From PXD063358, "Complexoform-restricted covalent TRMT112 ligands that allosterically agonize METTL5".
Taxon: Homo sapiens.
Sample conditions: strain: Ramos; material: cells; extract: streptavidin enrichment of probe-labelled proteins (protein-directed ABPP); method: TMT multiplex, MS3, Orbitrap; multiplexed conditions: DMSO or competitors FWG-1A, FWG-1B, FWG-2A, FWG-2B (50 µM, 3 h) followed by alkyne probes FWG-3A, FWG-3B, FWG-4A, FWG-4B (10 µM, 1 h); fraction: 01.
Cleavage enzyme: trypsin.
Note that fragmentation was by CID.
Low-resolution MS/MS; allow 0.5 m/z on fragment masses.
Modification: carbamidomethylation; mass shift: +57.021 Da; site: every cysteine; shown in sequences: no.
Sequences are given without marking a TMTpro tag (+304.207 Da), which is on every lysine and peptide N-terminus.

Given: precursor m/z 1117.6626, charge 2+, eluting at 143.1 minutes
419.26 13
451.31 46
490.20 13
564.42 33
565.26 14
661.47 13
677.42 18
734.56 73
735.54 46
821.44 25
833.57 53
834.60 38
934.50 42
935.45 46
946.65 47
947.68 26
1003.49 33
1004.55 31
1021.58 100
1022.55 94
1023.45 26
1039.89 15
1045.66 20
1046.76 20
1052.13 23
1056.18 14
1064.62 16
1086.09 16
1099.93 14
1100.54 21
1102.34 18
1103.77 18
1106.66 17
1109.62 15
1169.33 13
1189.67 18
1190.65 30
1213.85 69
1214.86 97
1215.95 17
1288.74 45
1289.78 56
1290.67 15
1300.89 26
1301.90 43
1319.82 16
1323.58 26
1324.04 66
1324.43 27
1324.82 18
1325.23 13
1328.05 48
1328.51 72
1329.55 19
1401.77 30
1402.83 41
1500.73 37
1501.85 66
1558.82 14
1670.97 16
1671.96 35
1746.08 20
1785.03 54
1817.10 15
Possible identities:
1. NAGNCLSPAVIVGLLK (99%)
Mass error: -0.3 ppm | Explained intensity: 40% | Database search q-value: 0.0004 | Protein match: D-3-phosphoglycerate dehydrogenase (PHGDH, O43175) | Residues: 365-380 | Organism: Homo sapiens | Neutral mass: 2233.311 Da | Stretches of unproven order: G3-N4, P8-A9
Explained peaks: [(419.26, "b1"), (451.31, "y1"), (490.20, "b2"), (564.42, "y2"), (565.26, "y2 isotope"), (661.47, "b4"), (677.42, "y3"), (734.56, "y4"), (821.44, "b5"), (833.57, "y5"), (934.50, "b6"), (946.65, "y6"), (947.68, "y6 isotope"), (1003.49, "b7-H2O"), (1021.58, "b7"), (1045.66, "y7"), (1100.54, "b8-H2O"), (1109.62, "precursor-NH3^2+"), (1189.67, "b9"), (1213.85, "y9"), (1288.74, "b10"), (1300.89, "y10"), (1401.77, "b11"), (1500.73, "b12"), (1670.97, "b14")]